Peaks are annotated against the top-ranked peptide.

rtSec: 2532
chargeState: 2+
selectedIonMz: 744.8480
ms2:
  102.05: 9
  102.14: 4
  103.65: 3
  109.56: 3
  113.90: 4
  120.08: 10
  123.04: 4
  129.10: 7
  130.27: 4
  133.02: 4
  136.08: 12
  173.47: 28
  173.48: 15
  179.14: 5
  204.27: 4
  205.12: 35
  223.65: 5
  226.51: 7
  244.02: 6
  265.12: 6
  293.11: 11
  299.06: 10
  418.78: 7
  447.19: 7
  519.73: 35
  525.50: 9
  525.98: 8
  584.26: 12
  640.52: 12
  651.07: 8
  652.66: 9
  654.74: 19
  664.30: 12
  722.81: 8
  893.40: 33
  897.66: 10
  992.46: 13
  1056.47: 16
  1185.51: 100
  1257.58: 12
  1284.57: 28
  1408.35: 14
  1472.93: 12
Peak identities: 102.05 -> immonium E, 120.08 -> immonium F, 136.08 -> immonium Y, 205.12 -> y2, 265.12 -> a2, 293.11 -> b2, 519.73 -> b9-18^2, 584.26 -> b10-18^2, 664.30 -> b5, 1056.47 -> b9, 1185.51 -> b10, 1284.57 -> b11
Assignment: YEKDQGSFTEVVS - 0.90
Monoisotopic mass: 1487.6780 Da
Mass error: +2.3 ppm
Intensity explained: 49%
Backbone bonds with an ion: 5 of 12
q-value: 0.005
From protein: Cation-independent mannose-6-phosphate receptor (IGF2R, P11717)
Protein's organism: Homo sapiens
Neutral mass: 1487.681 Da

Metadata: The sample material stems from Homo sapiens. A protease was not used on the sample before the peptides were measured. The instrument used was Orbitrap Fusion.